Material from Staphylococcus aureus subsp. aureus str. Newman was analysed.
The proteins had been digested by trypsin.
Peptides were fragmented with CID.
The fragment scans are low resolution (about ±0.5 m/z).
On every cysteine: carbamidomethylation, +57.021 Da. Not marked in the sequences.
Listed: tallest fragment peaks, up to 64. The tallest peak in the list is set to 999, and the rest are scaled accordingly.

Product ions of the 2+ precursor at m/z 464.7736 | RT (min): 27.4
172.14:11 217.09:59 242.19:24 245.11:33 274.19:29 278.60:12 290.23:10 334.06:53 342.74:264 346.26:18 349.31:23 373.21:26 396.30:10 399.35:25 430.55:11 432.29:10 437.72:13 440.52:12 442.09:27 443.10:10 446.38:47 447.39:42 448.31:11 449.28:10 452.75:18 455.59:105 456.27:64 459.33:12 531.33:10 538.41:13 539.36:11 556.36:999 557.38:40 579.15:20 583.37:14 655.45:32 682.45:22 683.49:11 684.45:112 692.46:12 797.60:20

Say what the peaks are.
y5 (556.36), y6 +K (684.45), y6^2 (342.74), y7^2 +L (399.35), b2 +ML (245.11), b3 +K (373.21), a2 (217.09), parent-H2O^2 (455.59), y5 isotope (557.38)

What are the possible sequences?
MLKPIGNR
How sure: high